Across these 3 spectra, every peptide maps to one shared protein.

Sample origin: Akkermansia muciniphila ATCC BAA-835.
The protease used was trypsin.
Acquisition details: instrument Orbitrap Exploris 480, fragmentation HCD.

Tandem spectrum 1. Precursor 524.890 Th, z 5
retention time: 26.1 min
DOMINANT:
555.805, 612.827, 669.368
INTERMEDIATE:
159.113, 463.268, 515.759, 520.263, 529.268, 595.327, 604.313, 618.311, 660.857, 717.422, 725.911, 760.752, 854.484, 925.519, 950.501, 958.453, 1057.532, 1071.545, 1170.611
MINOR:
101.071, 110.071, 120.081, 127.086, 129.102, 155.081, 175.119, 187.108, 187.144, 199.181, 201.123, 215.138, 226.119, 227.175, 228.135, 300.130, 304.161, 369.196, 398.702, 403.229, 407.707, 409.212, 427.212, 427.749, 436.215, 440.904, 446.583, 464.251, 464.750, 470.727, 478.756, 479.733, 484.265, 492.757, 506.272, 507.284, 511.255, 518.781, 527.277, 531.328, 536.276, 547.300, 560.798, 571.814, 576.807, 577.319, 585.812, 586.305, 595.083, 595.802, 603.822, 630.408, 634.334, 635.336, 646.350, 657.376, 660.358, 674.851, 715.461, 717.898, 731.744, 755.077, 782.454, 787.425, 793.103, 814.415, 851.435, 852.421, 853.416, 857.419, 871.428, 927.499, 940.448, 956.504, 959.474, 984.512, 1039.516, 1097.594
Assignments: y1 175.12 | y2 304.16 | y3 403.23 | y4 531.33 | y6 717.42 | y7 854.48 | y7(2+) 427.75 | y8 925.52 | y8(2+) 463.27 | y10(2+) 555.81 | y11(2+) 612.83 | y12(2+) 669.37 | y12(3+) 446.58 | y13(2+) 725.91 | y14(2+) 782.45 | y20(3+) 731.74 | y21(3+) 760.75 | y22(3+) 793.10 | b2 187.11 | b11 1057.53 | b11(2+) 529.27 | b12 1170.61 | b12(2+) 585.81 | b19(3+) 635.34 | y9-17(2+) 518.78 | y11-18(2+) 603.82 | y11-17(2+) 604.31 | y12-18(2+) 660.36 | y12-17(2+) 660.86 | b3-18 226.12 | b11-18 1039.52 | b11-18(2+) 520.26 | b12-18(2+) 576.81 | a2 159.11 | int. GP-28 127.09 | int. GP 155.08 | int. LT-28 187.14 | int. II-28 199.18 | int. LT 215.14 | int. II 227.18 | int. IN 228.14 | int. NGQ 300.13 | imm. Q 101.07 | imm. H 110.07
Call: VSGPSGSRDLTIIINGQAHSVKVER (prob. 99%)

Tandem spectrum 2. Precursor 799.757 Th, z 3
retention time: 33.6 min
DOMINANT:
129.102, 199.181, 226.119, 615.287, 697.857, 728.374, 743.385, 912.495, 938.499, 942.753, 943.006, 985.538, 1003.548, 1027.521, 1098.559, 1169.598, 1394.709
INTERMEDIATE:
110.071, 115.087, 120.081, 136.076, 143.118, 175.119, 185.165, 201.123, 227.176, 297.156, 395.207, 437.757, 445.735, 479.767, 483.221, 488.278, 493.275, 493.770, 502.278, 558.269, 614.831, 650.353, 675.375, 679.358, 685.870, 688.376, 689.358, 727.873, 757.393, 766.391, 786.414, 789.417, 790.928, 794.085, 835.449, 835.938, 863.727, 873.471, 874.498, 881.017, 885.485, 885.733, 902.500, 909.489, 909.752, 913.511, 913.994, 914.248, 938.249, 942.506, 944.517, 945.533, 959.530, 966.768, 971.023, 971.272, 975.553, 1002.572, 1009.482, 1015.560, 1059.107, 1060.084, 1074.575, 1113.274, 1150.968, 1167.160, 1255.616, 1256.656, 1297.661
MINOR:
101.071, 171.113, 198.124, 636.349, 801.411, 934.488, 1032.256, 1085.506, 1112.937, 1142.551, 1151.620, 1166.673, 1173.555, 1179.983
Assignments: y1 175.12 | y3 395.21 | y4 558.27 | y5 615.29 | y6 728.37 | y8 912.50 | y9 1027.52 | y10 1098.56 | y11 1169.60 | y12 1297.66 | y13 1394.71 | y13(2+) 697.86 | b5 675.38 | b6 789.42 | b7 902.50 | b8 1003.55 | b8(2+) 502.28 | b10(2+) 614.83 | b11(2+) 650.35 | b12(2+) 685.87 | b13(2+) 743.39 | b15(2+) 835.45 | b8-18 985.54 | b8-18(2+) 493.28 | b14-18(2+) 790.93 | a8 975.55 | precursor-17(3+) 794.09 | int. LG-28 143.12 | int. LG 171.11 | int. PQ-28 198.12 | int. PQ 226.12 | int. PQA 297.16 | int. PQAAD 483.22 | imm. Q 101.07 | imm. F 120.08 | imm. Y 136.08
Call: FGRWKNITPQAADIALGYYGR (prob. 99%)

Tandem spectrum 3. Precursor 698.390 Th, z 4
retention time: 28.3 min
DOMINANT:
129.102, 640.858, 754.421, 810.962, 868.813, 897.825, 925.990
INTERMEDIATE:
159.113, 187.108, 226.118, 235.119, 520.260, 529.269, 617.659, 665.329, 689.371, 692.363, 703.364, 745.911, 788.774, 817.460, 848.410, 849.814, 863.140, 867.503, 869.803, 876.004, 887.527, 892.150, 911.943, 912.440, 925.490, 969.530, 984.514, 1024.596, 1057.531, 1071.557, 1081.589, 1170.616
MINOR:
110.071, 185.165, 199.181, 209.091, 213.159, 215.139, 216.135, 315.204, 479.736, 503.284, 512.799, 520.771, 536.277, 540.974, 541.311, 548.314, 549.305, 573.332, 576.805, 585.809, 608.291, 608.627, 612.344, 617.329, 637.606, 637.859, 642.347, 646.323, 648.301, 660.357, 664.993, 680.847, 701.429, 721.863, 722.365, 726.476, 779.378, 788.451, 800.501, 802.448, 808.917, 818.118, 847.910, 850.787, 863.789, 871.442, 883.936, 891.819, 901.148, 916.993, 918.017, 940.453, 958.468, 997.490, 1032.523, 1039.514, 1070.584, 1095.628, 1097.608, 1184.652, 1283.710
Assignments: y5 573.33 | y6 701.43 | y7 800.50 | y8 887.53 | y9 1024.60 | y9(2+) 512.80 | y10 1095.63 | y10(2+) 548.31 | y11(2+) 612.34 | y12(2+) 640.86 | y14(2+) 754.42 | y14(3+) 503.28 | y15(2+) 810.96 | y15(3+) 540.97 | y16(2+) 867.50 | y17(2+) 918.02 | y22(3+) 788.45 | y23(3+) 817.46 | y24(3+) 849.81 | y24(4+) 637.61 | y25(3+) 868.81 | y26(3+) 897.83 | b2 187.11 | b11 1057.53 | b11(2+) 529.27 | b12 1170.62 | b12(2+) 585.81 | b13 1283.71 | b13(2+) 642.35 | y13-17(2+) 689.37 | y14-17(2+) 745.91 | y15-17(2+) 802.45 | b3-18 226.12 | b11-18 1039.51 | b11-18(2+) 520.26 | b12-18(2+) 576.81 | a2 159.11 | a3 216.14 | int. LT 215.14 | int. SVK 315.20 | imm. H 110.07 | y15(3+) M+1 541.31 | y24(4+) M+1 637.86
Call: VSGPSGSRDLTIIINGQAHSVKVERIG (prob. 99%)

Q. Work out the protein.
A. Methylmalonyl-CoA carboxytransferase (Amuc_2034, B2UP73).

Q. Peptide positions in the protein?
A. FGRWKNITPQAADIALGYYGR (355-375), VSGPSGSRDLTIIINGQAHSVKVER (481-505), VSGPSGSRDLTIIINGQAHSVKVERIG (481-507).

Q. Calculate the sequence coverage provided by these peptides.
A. 48 of 507 residues, which is 9%.